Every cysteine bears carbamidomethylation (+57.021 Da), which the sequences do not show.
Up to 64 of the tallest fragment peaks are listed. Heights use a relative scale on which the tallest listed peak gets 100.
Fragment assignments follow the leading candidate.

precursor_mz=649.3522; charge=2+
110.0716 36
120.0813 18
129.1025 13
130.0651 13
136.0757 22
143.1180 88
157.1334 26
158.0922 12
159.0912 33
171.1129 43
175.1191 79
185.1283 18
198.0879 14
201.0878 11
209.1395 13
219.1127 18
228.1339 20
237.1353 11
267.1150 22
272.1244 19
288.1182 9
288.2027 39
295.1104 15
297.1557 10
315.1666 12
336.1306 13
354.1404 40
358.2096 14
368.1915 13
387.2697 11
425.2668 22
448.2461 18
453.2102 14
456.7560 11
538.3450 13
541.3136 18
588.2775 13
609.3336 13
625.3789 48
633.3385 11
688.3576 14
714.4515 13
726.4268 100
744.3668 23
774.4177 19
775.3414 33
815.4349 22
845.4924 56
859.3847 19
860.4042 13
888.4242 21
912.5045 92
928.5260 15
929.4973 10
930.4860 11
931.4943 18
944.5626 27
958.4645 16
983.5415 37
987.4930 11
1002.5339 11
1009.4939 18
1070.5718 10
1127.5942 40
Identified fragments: 175.1191 -> y(1) +R, 288.2027 -> y(2) +L, 538.3450 -> y(4) +LH, 625.3789 -> y(5) +S, 726.4268 -> y(6) +T, 912.5045 -> y(7) +W, 456.7560 -> y(7)++, 983.5415 -> y(8) +A, 1070.5718 -> y(9) +S, 1127.5942 -> y(10) +G, 171.1129 -> b(2) +GL, 228.1339 -> b(3) +G, 315.1666 -> b(4) +S, 158.0922 -> y(1)-NH3, 448.2461 -> y(7)-NH3++, 297.1557 -> b(4)-H2O, 368.1915 -> b(5)-H2O, 143.1180 -> a(2), 110.0716 -> imm(H), 159.0912 -> imm(W)
Best match: GLGSAWTSLHLR 0.99
Mass error: -3.1 ppm
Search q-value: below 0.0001
Protein: Oxidoreductase (FRAAL6601, Q0RBG2)
Precursor neutral mass: 1296.690 Da
Order not shown by the fragments: G1-L2, L9-H10

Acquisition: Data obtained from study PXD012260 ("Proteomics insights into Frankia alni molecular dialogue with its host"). The sample under study is from Frankia alni ACN14a. The sample: strain: ACN14a. Enzymatic digestion was performed using trypsin. The instrument in this experiment was Q Exactive.